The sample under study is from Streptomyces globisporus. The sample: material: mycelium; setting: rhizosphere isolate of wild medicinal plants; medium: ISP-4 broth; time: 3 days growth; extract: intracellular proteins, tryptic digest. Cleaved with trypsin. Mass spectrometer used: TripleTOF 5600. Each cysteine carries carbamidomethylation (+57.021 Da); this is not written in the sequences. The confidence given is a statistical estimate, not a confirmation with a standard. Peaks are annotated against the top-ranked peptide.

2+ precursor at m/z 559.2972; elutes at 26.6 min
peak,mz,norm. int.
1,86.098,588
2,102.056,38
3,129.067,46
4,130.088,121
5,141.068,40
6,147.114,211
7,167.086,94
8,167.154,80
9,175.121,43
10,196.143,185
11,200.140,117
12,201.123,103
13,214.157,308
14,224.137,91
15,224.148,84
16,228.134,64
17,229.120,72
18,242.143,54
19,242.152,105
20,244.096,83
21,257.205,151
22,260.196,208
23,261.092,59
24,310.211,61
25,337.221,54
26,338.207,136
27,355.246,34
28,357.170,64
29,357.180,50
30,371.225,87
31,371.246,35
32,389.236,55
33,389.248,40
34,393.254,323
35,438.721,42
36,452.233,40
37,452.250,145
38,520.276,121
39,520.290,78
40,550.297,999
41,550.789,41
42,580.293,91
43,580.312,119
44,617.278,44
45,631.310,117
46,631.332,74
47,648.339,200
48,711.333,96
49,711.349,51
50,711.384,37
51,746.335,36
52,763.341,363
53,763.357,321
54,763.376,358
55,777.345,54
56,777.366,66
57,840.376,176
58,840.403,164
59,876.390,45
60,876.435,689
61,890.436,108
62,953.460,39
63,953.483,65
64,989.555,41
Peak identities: {"147.114": "y1", "260.196": "y2", "389.236": "y3", "520.276": "y4", "648.339": "y5", "763.357": "y6", "876.435": "y7", "438.721": "y7++", "242.152": "b2", "130.088": "y1-NH3", "371.225": "y3-H2O", "631.310": "y5-NH3", "746.335": "y6-NH3", "224.137": "b2-H2O", "337.221": "b3-H2O", "338.207": "b3-NH3", "452.250": "b4-H2O", "580.312": "b5-H2O", "711.349": "b6-H2O", "840.403": "b7-H2O", "953.483": "b8-H2O", "214.157": "a2", "550.297": "parent-H2O++", "550.789": "parent-NH3++", "86.098": "imm L/I"}
Best match: QLLDQMELK
Chance of being right: 99%
PTMs: none
Chemical formula: C48H84N12O16S
Calculated mass: 1116.5849 Da
Intensity explained: 58%
Cleavages seen: 7 of 8